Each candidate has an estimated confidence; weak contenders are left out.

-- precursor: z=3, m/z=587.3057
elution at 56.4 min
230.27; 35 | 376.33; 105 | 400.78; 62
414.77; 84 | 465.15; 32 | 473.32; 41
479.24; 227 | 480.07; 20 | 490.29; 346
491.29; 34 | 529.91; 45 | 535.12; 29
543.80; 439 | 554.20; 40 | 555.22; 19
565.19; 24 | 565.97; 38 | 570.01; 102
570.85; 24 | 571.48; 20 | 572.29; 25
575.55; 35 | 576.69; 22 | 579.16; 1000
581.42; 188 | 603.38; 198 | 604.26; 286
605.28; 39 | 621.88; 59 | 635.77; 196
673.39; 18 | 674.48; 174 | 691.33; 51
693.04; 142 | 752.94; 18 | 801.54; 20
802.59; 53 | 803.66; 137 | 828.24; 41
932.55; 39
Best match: [+229.1629]-QMN[+0.9840]SHEEALNK[+229.1629]
P(correct): 0.55
Other contenders: [+229.1629]-Q[+0.9840]MNSHEEALNK[+229.1629] (confidence 0.45)
Organism: Paratrimastix pyriformis; Precursor neutral mass: 1758.895 Da
Peak annotations (best match):
y1	376.33
b5++	414.77
y2-NH3	473.32
b6++	479.24
y2	490.29
y2 iso1	491.29
b7++	543.80
b8++ or y8++	579.16
p-H2O+++	581.42
y3	603.38
b3	604.26
b3 iso1	605.28
b9++	635.77
y4	674.48
b4	691.33
b10++ or y10-H2O++	693.04
y5	803.66
b5	828.24
y6	932.55

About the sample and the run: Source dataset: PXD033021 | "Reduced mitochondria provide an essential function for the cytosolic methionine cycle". The material is from Paratrimastix pyriformis. The sample: material: cells; tmt channels: differential centrifugation subcellular fractions (LOPIT). Digested with trypsin. Instrument: Orbitrap Fusion; fragmentation: CID. Expect fragment mass errors of up to 0.5 m/z.